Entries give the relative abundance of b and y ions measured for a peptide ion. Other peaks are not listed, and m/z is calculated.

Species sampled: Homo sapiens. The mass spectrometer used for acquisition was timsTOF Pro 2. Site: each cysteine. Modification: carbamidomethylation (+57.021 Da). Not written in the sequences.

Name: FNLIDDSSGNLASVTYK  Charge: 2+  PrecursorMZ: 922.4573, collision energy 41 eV
262.119 | 100 b2+
310.176 | 58 y2+
375.203 | 72 b3+
411.224 | 18 y3+
488.287 | 50 b4+
510.292 | 55 y4+
597.324 | 74 y5+
603.314 | 76 b5+
668.361 | 91 y6+
718.341 | 22 b6+
781.445 | 26 y7+
805.373 | 45 b7+
892.405 | 30 b8+
895.488 | 38 y8+
949.426 | 20 b9+
952.510 | 35 y9+
1039.542 | 31 y10+
1126.574 | 46 y11+
1176.553 | 26 b11+
1241.601 | 7 y12+
1356.628 | 72 y13+
1433.691 | 13 b14+
1469.712 | 12 y14+
1582.796 | 17 y15+

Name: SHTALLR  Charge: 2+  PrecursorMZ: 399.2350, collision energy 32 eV
225.098 | 47 b2+
288.203 | 31 y2+
397.183 | 57 b4+
472.324 | 100 y4+
573.372 | 61 y5+

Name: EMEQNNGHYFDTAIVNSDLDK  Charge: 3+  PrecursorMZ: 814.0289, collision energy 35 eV
490.251 | 91 y4+
691.326 | 56 y6+
733.786 | 100 b12++
790.394 | 84 y7+
903.478 | 47 y8+
974.515 | 51 y9+
1090.498 | 60 y19++
1337.658 | 63 y12+

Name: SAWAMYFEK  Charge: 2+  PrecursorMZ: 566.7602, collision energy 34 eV
345.156 | 87 b3+
416.193 | 75 b4+
423.224 | 100 y3+
586.287 | 11 y4+
717.328 | 61 y5+
788.365 | 43 y6+
974.444 | 47 y7+

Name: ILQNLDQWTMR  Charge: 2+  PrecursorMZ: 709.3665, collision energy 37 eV
306.159 | 64 y2+
355.234 | 92 b3+
407.207 | 52 y3+
469.277 | 42 b4+
593.286 | 34 y4+
721.345 | 8 y5+
825.446 | 20 b7+
836.372 | 70 y6+
949.456 | 100 y7+
1063.499 | 59 y8+
1191.557 | 46 y9+
1304.642 | 19 y10+

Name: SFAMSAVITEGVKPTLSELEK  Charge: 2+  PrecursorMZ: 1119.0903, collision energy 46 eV
518.282 | 100 y4+
595.254 | 66 b6+
807.407 | 70 b8+
916.499 | 59 y8+
1094.519 | 70 b11+
1430.774 | 89 y13+

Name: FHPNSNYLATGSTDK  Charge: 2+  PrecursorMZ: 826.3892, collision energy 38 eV
285.135 | 100 b2+
496.230 | 43 b4+
507.241 | 41 y5+
608.289 | 22 y6+
679.326 | 28 y7+
860.369 | 37 b7+
973.453 | 34 b8+
1202.559 | 21 b11+
1270.591 | 43 y12+
1367.644 | 51 y13+
1505.666 | 29 b14+

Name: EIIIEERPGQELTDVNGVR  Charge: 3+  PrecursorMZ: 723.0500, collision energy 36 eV
243.134 | 43 b2+
331.209 | 28 y3+
356.218 | 27 b3+
445.252 | 14 y4+
544.320 | 35 y5+
642.831 | 47 y12++
659.347 | 45 y6+
720.881 | 48 y13++
760.395 | 18 y7+
785.403 | 36 y14++
849.924 | 54 y15++
873.479 | 31 y8+
883.488 | 9 b7+
906.466 | 100 y16++
947.481 | 20 b17++
963.008 | 66 y17++
1002.521 | 29 y9+
1165.621 | 16 b10+
1284.654 | 26 y12+

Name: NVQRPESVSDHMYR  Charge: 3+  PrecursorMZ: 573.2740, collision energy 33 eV
303.644 | 24 y4++
338.182 | 30 y2+
342.177 | 27 b3+
404.674 | 59 y6++
406.206 | 30 b7++
469.223 | 38 y3+
497.724 | 31 y8++
498.278 | 45 b4+
562.245 | 51 y9++
595.331 | 15 b5+
606.282 | 51 y4+
610.772 | 22 y10++
688.822 | 36 y11++
721.309 | 34 y5+
724.374 | 5 b6+
752.852 | 32 y12++
772.352 | 8 b13++
802.386 | 46 y13++
808.341 | 100 y6+
811.406 | 16 b7+
907.409 | 22 y7+
910.474 | 31 b8+
994.441 | 25 y8+
997.506 | 4 b9+
1112.533 | 29 b10+
1123.484 | 10 y9+
1220.536 | 4 y10+

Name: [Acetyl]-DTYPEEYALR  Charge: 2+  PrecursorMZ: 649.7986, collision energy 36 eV
288.203 | 100 y2+
359.240 | 52 y3+
522.303 | 16 y4+
777.294 | 42 b6+
940.357 | 37 b7+
1011.394 | 19 b8+
1124.478 | 16 b9+

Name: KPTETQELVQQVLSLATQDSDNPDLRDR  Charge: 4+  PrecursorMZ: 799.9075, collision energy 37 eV
407.701 | 41 b7++
446.247 | 39 y3+
456.245 | 29 b4+
464.243 | 38 b8++
500.744 | 34 y8++
513.777 | 29 b9++
544.260 | 43 y9++
559.331 | 29 y4+
577.806 | 35 b10++
641.836 | 100 b11++
665.803 | 22 y11++
685.352 | 23 b6+
691.370 | 47 b12++
716.327 | 38 y12++
751.845 | 32 y13++
771.411 | 23 y6+
791.428 | 43 b14++
808.387 | 38 y14++
814.394 | 27 b7+
851.903 | 9 y15++
885.454 | 21 y7+
908.445 | 39 y16++
927.478 | 16 b8+
957.979 | 28 y17++
1022.009 | 25 y18++
1026.547 | 16 b9+
1086.038 | 55 y19++
1087.513 | 29 y9+
1135.572 | 27 y20++
1154.605 | 22 b10+
1156.584 | 14 b21++

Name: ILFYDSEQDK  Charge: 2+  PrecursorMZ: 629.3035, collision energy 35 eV
390.198 | 32 y3+
519.241 | 40 y4+
606.273 | 40 y5+
721.300 | 50 y6+
884.363 | 73 y7+
1031.432 | 100 y8+
1111.494 | 32 b9+
1144.516 | 67 y9+

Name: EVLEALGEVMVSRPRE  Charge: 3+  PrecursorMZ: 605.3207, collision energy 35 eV
229.118 | 63 b2+
342.202 | 97 b3+
401.214 | 59 y3+
437.732 | 97 y7++
471.245 | 78 b4+
557.315 | 23 y4+
580.298 | 49 y10++
636.840 | 61 y11++
644.347 | 46 y5+
672.359 | 75 y12++
712.388 | 46 b7+
736.880 | 100 y13++
793.422 | 56 y14++
1159.589 | 43 y10+